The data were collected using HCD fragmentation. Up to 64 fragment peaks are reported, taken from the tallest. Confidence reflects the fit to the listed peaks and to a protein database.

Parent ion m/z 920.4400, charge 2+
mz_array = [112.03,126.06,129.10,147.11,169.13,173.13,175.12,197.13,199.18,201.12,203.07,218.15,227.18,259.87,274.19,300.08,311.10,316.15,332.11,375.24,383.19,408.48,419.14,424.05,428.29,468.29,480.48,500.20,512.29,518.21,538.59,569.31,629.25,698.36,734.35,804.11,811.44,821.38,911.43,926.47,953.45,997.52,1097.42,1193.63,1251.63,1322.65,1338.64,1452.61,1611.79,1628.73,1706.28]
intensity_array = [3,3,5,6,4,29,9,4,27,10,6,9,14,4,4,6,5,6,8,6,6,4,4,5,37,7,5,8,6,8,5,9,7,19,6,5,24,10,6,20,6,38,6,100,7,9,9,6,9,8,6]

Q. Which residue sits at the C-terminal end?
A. Arginine [R].

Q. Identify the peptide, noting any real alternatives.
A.
- SLDSDEPVADIEGHTVR: very high, 99%

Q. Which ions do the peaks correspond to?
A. internal-PV-CO at 169.13, a2 at 173.13, y1 at 175.12, internal-PV at 197.13, b2 at 201.12, internal-DS at 203.07, y2 at 274.19, b3 at 316.15, internal-SDE at 332.11, y3 at 375.24, internal-PVAD at 383.19, b5-H2O at 500.20, y4 at 512.29, b5 at 518.21, y5 at 569.31, b6-H2O at 629.25, y6 at 698.36, y7 at 811.44, parent-H2O++ at 911.43, y8 at 926.47, y9 at 997.52, y11 at 1193.63

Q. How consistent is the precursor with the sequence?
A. The calculated m/z equals 920.4396; accordingly, the error equals +0.4 ppm.

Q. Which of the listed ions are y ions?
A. y1, y2, y3, y4, y5, y6, y7, y8, y9 and y11.

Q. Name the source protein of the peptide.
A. U4/U6 small nuclear ribonucleoprotein Prp4 (PRPF4, O43172), residues 309 to 325.

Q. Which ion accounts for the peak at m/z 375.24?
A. The ion y3 gives the peak at m/z 375.24; it corresponds to the last 3 residues (TVR), charge 1+.